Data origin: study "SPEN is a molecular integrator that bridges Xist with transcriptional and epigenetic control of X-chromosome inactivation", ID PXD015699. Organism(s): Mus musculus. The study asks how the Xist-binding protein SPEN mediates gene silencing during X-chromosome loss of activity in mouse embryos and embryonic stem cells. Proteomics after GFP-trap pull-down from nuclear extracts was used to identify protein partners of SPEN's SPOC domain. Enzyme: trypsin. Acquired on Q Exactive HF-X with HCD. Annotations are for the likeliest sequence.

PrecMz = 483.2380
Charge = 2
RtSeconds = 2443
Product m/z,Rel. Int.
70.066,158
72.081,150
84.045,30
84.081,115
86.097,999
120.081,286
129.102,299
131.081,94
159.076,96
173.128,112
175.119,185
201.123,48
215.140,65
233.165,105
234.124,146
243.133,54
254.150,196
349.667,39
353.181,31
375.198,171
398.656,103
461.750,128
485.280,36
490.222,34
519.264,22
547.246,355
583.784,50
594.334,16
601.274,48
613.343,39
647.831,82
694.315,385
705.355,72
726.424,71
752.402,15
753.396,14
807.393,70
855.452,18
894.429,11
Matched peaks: y1 175.12 | y3 375.20 | y4 490.22 | y5 547.25 | y6 694.32 | y7 807.39 | y8 894.43 | b2 159.08 | b3-H2O 254.15 | a2 131.08 | SL-CO internal 173.13 | SL internal 201.12 | imm. E-H2O 84.05 | imm. L/I 86.10 | imm. F 120.08
Putative peptide: ASLFGDAER - 0.99
Mods: none
Chemical formula: C41H64N12O15
Mass error: +0.0 ppm
Bond coverage: 7 of 8
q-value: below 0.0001
Protein match: BRCA1-associated RING domain protein 1 (Bard1, O70445)
Residues: 122-130
Taxon: Mus musculus
Measured neutral mass: 964.461 Da
Stretches of unproven order: A7-E8